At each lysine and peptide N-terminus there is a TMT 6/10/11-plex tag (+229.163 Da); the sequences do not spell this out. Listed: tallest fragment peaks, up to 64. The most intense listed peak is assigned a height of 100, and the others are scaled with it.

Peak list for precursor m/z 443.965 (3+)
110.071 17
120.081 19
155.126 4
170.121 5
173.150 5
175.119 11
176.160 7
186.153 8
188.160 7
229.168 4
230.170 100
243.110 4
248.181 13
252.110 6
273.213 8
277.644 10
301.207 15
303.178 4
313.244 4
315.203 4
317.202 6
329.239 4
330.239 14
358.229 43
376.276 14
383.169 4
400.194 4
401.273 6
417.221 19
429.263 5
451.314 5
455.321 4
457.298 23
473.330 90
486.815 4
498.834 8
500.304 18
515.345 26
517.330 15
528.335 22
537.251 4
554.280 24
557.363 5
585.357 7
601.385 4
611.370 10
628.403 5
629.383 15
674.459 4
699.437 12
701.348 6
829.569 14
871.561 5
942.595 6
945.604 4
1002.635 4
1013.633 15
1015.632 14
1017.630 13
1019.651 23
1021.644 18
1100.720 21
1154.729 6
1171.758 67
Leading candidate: AGAAKPK (secure)
Share of listed intensity explained: 38%; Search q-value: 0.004; Order not fixed by the main ion series: none
Peak assignments: [(230.17, "cleaved tag"), (273.21, "a1"), (301.21, "b1"), (358.23, "b2"), (376.28, "y1"), (401.27, "a3"), (429.26, "b3"), (451.31, "y4 2+"), (455.32, "y2-H2O"), (473.33, "y2"), (500.30, "b4"), (515.35, "y6 2+"), (557.36, "int GAAK")]

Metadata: The sample was obtained from Canis lupus familiaris. Sample conditions: strain: MDCK-II. Digested with trypsin. Instrument used: Orbitrap Fusion Lumos.